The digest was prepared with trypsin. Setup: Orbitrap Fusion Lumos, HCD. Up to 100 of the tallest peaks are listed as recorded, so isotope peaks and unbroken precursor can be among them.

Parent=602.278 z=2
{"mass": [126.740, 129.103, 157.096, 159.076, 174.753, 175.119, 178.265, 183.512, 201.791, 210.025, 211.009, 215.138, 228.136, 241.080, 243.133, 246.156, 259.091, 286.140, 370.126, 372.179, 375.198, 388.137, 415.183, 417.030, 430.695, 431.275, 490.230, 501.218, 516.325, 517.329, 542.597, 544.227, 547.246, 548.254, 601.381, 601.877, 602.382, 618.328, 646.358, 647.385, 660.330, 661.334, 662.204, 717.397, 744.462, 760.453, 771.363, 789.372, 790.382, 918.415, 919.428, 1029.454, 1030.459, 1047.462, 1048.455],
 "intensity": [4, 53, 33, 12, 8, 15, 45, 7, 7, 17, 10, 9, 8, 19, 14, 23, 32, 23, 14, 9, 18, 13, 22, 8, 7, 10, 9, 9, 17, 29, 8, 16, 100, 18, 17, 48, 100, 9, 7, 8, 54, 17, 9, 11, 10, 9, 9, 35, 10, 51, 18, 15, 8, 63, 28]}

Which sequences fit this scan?
[Carbamyl]-IEEELGDEAR (90%)

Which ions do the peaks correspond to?
y_1 +R = 175.119; y_2 +A = 246.156; y_3 +E = 375.198; y_4 +D = 490.230; y_5 +G = 547.246; y_6 +L = 660.330; y_7 +E = 789.372; y_8 +E = 918.415; y_9 +E = 1047.462; b_1 +[Carbamyl]-I = 157.096; b_2 +E = 286.140; b_3 +E = 415.183; b_4 +E = 544.227; b_9 = 1029.454; y_7-18 = 771.363; a_1 = 129.103; int EL-28 = 215.138; int EE-18 = 241.080; int EL = 243.133; int EE = 259.091; int EEE-18 = 370.126; int EEL = 372.179; int EEE = 388.137; int EEEL = 501.218; y_5 13C = 548.254; y_6 13C = 661.334; b_9 13C = 1030.459

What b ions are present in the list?
b1, b2, b3, b4 and b9.